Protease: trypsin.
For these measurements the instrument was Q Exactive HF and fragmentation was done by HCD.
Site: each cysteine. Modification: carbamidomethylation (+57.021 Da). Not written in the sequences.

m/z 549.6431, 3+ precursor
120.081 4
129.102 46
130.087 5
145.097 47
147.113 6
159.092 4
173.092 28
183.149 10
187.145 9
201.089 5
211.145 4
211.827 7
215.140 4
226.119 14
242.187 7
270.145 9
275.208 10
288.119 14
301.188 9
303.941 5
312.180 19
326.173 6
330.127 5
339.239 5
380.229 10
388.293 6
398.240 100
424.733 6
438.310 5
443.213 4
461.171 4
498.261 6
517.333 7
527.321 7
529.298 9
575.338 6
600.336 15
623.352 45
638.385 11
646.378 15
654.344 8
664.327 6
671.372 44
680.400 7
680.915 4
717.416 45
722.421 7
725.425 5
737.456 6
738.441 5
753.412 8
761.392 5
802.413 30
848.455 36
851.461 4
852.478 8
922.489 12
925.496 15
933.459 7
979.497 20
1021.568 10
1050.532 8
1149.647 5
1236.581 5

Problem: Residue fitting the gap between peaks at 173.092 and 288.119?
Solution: For a gap of 115.027, the match is aspartate (D), with residue mass 115.027.

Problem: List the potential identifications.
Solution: TADPIKVAEVPQPPGK (confident)

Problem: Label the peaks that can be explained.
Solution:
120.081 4 ?
129.102 46 y1-H2O
130.087 5 y1-NH3
145.097 47 a2
147.113 6 y1
159.092 4 ?
173.092 28 b2
183.149 10 int(PI-CO)
187.145 9 ?
201.089 5 int(AE)
211.145 4 int(PI)
211.827 7 ?
215.140 4 ?
226.119 14 int(PQ)
242.187 7 int(IK)
270.145 9 ?
275.208 10 ?
288.119 14 b3
301.188 9 y3
303.941 5 ?
312.180 19 y6++
326.173 6 int(DPI)
330.127 5 ?
339.239 5 int(PIK)
380.229 10 y4-H2O
388.293 6 ?
398.240 100 y4
424.733 6 ?
438.310 5 int(PIKV)
443.213 4 ?
461.171 4 ?
498.261 6 b5
517.333 7 ?
527.321 7 ?
529.298 9 ?
575.338 6 y11++
600.336 15 ?
623.352 45 y6
638.385 11 int(PIKVAE)
646.378 15 ?
654.344 8 ?
664.327 6 ?
671.372 44 ?
680.400 7 y13++
680.915 4 ?
717.416 45 ?
722.421 7 y7
725.425 5 b7
737.456 6 ?
738.441 5 ?
753.412 8 ?
761.392 5 ?
802.413 30 ?
848.455 36 ?
851.461 4 y8
852.478 8 ?
922.489 12 ?
925.496 15 b9
933.459 7 ?
979.497 20 ?
1021.568 10 y10
1050.532 8 ?
1149.647 5 ?
1236.581 5 ?
Likely co-fragmented peptide: KAITDAAMMAEELKK, 3+, precursor 550.62. Ions: y2 (275.208); y3 (388.293); y4 (517.333); b5 (529.298); b6 (600.336); y5 (646.378); b7 (671.372); y6 (717.416); b8 (802.413); y7 (848.455); b9 (933.459); y8 (979.497); y9 (1050.532)